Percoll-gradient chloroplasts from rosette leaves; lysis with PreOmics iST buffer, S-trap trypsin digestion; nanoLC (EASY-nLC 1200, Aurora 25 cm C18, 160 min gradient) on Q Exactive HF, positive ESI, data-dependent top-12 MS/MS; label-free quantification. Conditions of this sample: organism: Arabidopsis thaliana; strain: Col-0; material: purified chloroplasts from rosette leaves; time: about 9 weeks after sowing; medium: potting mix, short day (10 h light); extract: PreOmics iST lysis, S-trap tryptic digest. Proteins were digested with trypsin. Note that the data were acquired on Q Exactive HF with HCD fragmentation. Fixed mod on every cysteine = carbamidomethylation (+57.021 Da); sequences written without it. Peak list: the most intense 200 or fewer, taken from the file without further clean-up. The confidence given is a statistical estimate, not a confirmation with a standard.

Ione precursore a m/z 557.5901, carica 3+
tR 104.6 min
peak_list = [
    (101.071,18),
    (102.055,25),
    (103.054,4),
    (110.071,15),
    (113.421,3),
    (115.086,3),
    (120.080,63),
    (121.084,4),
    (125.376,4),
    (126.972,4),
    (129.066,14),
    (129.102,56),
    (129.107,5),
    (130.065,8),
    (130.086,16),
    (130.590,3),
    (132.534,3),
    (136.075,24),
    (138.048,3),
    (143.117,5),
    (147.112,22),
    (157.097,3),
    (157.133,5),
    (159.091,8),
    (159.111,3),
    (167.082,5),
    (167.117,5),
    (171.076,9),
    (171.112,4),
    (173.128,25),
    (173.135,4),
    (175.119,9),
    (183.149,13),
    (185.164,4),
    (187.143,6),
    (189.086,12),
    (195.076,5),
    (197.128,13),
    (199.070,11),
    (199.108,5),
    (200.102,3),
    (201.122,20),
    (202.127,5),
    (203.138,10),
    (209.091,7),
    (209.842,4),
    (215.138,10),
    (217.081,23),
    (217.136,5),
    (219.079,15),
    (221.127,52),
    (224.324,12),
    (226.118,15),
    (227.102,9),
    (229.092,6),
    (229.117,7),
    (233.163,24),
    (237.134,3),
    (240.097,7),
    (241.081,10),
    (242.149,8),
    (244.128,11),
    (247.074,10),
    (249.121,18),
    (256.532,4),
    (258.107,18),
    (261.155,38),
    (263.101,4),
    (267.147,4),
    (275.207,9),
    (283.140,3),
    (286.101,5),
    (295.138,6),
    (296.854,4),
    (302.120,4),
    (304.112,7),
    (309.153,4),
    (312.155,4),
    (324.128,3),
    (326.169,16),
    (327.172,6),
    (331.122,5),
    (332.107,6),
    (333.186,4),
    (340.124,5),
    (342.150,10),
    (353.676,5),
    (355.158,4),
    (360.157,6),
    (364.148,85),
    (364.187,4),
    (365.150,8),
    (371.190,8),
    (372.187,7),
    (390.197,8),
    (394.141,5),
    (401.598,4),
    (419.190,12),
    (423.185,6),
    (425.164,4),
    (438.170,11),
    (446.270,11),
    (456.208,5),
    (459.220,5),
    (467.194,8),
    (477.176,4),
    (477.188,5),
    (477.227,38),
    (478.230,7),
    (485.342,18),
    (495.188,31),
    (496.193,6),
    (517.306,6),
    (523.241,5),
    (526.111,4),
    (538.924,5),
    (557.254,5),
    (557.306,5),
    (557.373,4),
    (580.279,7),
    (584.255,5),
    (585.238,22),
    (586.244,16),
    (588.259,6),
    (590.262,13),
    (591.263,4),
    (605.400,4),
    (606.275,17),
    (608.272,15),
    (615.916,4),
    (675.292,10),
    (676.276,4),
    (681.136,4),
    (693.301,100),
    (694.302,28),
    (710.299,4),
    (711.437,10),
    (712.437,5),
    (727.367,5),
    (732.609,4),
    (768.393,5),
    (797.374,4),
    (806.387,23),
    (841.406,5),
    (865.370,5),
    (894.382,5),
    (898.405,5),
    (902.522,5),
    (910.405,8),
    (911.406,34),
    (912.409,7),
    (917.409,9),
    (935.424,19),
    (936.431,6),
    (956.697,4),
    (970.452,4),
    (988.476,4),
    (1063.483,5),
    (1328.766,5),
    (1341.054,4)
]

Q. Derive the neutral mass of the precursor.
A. That works out to 1669.748 Da: (m/z − 1.00728) × 3.

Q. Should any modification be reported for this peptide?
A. None.

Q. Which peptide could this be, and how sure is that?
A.
1. TFDMIQEISESENK (0.99)

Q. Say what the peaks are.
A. 147.112 y1, 261.155 y2, 390.197 y3, 477.227 y4, 606.275 y5, 693.301 y6, 806.387 y7, 935.424 y8, 1063.483 y9, 249.121 b2, 364.148 b3, 495.188 b4, 608.272 b5, 865.370 b7, 129.102 y1-H2O, 130.086 y1-NH3, 244.128 y2-NH3, 372.187 y3-H2O, 459.220 y4-H2O, 588.259 y5-H2O, 675.292 y6-H2O, 676.276 y6-NH3, 917.409 y8-H2O, 523.241 y9-H2O(2+), 580.279 y10-NH3(2+), 477.176 b4-H2O, 590.262 b5-H2O, 221.127 a2, 467.194 a4, 173.128 IS-CO internal, 189.086 SE-CO internal, 199.070 SE-H2O internal, 201.122 IS internal, 217.081 SE internal, 219.079 DM-CO internal, 240.097 QE-H2O internal, 242.149 IQ internal, 247.074 DM internal, 258.107 QE internal, 263.101 FD internal, 286.101 SES-H2O internal, 304.112 SES internal, 331.122 SEN internal, 360.157 DMI internal, 371.190 IQE internal, 394.141 FDM internal, 101.071 imm Q, 102.055 imm E, 120.080 imm F, 121.084 imm F M+1, 202.127 IS internal M+1, 365.150 b3 M+1, 478.230 y4 M+1, 496.193 b4 M+1, 591.263 b5-H2O M+1, 694.302 y6 M+1, 936.431 y8 M+1

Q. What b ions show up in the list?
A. b2, b3, b4, b5 and b7.

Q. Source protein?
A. Heat shock protein 90-5, chloroplastic (HSP90-5, Q9SIF2, Arabidopsis thaliana), residues 461 to 474 (other genes whose proteins hold it: 2).